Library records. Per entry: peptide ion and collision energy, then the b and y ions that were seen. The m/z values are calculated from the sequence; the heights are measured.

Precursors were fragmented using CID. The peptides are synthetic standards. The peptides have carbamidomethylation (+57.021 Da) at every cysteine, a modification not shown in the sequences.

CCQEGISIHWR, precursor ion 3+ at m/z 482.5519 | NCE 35
175.119|9% (y1); 249.632|48% (y3++); 306.174|14% (y4++); 321.069|25% (b2); 349.690|98% (y5++);
361.198|62% (y2); 406.232|12% (y6++); 434.743|100% (y7++); 449.127|14% (b3); 498.257|98% (y3);
499.264|59% (y8++); 543.229|32% (b9++); 563.294|54% (y9++); 578.170|11% (b4); 611.341|30% (y4);
635.191|55% (b5); 636.268|12% (b10++); 643.309|25% (y10++); 698.373|77% (y5); 748.275|16% (b6);
811.457|2% (y6); 835.307|12% (b7); 868.479|4% (y7); 948.391|4% (b8)

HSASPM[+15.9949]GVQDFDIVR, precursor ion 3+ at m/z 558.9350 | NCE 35
175.119|5% (y1); 274.187|10% (y2); 314.131|10% (b6++); 325.187|1% (y5++); 342.642|26% (b7++);
383.167|19% (b4); 387.271|5% (y3); 392.176|100% (b8++); 446.730|30% (y7++); 456.206|17% (b9++);
496.264|5% (y8++); 502.298|18% (y4); 513.719|13% (b10++); 524.775|8% (y9++); 587.253|13% (b11++);
627.255|18% (b6); 644.767|6% (b12++); 646.819|4% (y11++); 649.367|18% (y5); 684.277|38% (b7);
701.309|26% (b13++); 750.843|35% (b14++); 764.394|45% (y6); 783.345|25% (b8); 892.452|96% (y7);
911.404|1% (b9); 1026.431|1% (b10); 1048.542|5% (y9)

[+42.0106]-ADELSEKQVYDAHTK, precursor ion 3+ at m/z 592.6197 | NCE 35
228.632|4% (y4++); 229.082|10% (b2); 248.160|6% (y2); 286.145|10% (y5++); 358.124|36% (b3);
367.677|17% (y6++); 385.219|6% (y3); 408.193|28% (b7++); 417.211|13% (y7++); 456.257|25% (y4);
471.209|31% (b4); 472.222|23% (b8++); 481.241|5% (y8++); 521.756|16% (b9++); 545.288|25% (y9++);
558.241|19% (b5); 571.283|95% (y5); 603.288|4% (b10++); 609.809|9% (y10++); 653.325|70% (y11++);
660.801|3% (b11++); 687.283|7% (b6); 709.867|63% (y12++); 734.347|100% (y6); 764.849|13% (b13++);
774.389|28% (y13++); 815.378|30% (b7); 831.902|62% (y14++); 833.415|33% (y7); 943.437|47% (b8);
961.474|4% (y8); 1042.505|19% (b9); 1320.595|2% (b11)

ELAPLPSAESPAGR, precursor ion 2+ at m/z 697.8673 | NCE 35
243.134|2% (b2); 314.171|5% (b3); 400.230|4% (y4); 436.217|14% (y9++); 487.262|9% (y5);
524.308|12% (b5); 541.285|100% (y11++); 576.804|47% (y12++); 616.305|6% (y6); 633.346|2% (y13++);
687.342|5% (y7); 708.393|1% (b7); 774.374|2% (y8); 779.430|1% (b8); 871.427|98% (y9);
908.472|4% (b9); 984.511|3% (y10); 995.504|3% (b10); 1081.564|46% (y11); 1152.601|4% (y12)

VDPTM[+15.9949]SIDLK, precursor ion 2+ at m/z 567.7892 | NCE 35
215.103|3% (b2); 260.197|7% (y2); 375.224|1% (y3); 460.742|100% (y8++); 518.255|4% (y9++);
722.375|1% (y6); 875.382|3% (b8); 920.476|9% (y8)

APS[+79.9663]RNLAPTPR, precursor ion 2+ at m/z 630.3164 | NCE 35
272.172|6% (y2); 462.772|18% (y8++); 470.272|22% (y4); 541.309|17% (y5); 546.271|100% (y9++);
594.798|5% (y10++); 606.240|3% (b5); 654.393|2% (y6); 719.324|10% (b6); 768.436|3% (y7);
790.361|10% (b7); 988.461|1% (b9)

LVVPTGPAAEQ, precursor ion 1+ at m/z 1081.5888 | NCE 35
515.246|4% (y5); 572.267|9% (y6); 735.440|3% (b8); 770.368|100% (y8); 806.477|11% (b9);
869.436|28% (y9); 935.520|23% (b10); 968.505|2% (y10)

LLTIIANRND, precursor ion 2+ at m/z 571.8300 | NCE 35
227.175|14% (b2); 248.088|8% (y2); 295.138|4% (y5++); 328.223|18% (b3); 404.189|8% (y3);
408.222|1% (y7++); 441.307|37% (b4); 448.290|8% (b8++); 458.746|20% (y8++); 505.311|48% (b9++);
515.288|8% (y9++); 518.232|43% (y4); 554.391|100% (b5); 589.269|59% (y5); 625.428|20% (b6);
702.353|64% (y6); 739.471|5% (b7); 815.437|19% (y7); 895.572|23% (b8); 916.485|40% (y8)

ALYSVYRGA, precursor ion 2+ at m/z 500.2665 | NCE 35
147.076|6% (y2); 185.128|15% (b2); 303.178|20% (y3); 348.192|23% (b3); 408.206|75% (y7++);
427.232|15% (b7++); 435.224|18% (b4); 455.743|15% (b8++); 464.748|15% (y8++); 466.241|100% (y4);
534.292|27% (b5); 565.309|21% (y5); 652.341|52% (y6); 697.356|5% (b6); 815.405|60% (y7);
853.457|30% (b7)

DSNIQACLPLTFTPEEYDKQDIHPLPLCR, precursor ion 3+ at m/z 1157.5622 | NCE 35
430.193|2% (b4); 503.287|2% (y8++); 545.286|4% (y4); 558.252|2% (b5); 624.830|1% (y10++);
629.289|2% (b6); 658.370|2% (y5); 688.877|2% (y11++); 746.390|2% (y12++); 755.423|10% (y6);
789.320|2% (b7); 827.922|2% (y13++); 892.482|8% (y7); 902.404|6% (b8); 956.965|2% (y15++);
1005.566|22% (y8); 1056.015|14% (y17++); 1112.017|1% (b19++); 1112.541|2% (b10); 1120.593|3% (y9);
1129.549|14% (y18++); 1180.073|10% (y19++); 1213.588|2% (b11); 1248.652|1% (y10); 1285.141|100% (y21++);
1341.683|20% (y22++); 1358.632|9% (b23++); 1360.657|3% (b12); 1376.747|4% (y11); 1421.699|35% (y23++);
1461.704|1% (b13); 1463.700|4% (b25++); 1521.247|15% (y25++); 1577.789|1% (y26++); 1648.784|1% (b28++);
1678.326|2% (y28++)

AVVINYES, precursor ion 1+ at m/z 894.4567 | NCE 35
270.181|3% (b3); 383.265|3% (b4); 398.156|4% (y3); 497.308|13% (b5); 512.199|13% (y4);
625.283|22% (y5); 660.372|88% (b6); 724.351|16% (y6); 789.414|100% (b7)

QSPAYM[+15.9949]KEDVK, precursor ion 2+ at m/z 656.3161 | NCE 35
216.098|4% (b2); 246.181|57% (y2); 361.208|5% (y3); 464.726|2% (y7++); 476.216|1% (b8++);
490.251|5% (y4); 500.244|1% (y8++); 533.729|3% (b9++); 547.251|2% (b5); 548.771|100% (y9++);
583.263|11% (b10++); 592.287|11% (y10++); 618.346|6% (y5); 694.286|2% (b6); 765.381|8% (y6);
822.381|1% (b7); 928.444|6% (y7); 951.424|3% (b8); 999.482|1% (y8); 1066.451|32% (b9);
1096.534|29% (y9); 1165.519|6% (b10)

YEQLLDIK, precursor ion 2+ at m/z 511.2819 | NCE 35
260.197|40% (y2); 293.113|52% (b2); 365.229|4% (y6++); 375.224|24% (y3); 421.172|20% (b3);
488.308|26% (y4); 534.256|10% (b4); 601.392|36% (y5); 647.340|14% (b5); 729.451|100% (y6);
762.367|32% (b6); 858.493|8% (y7); 875.451|4% (b7)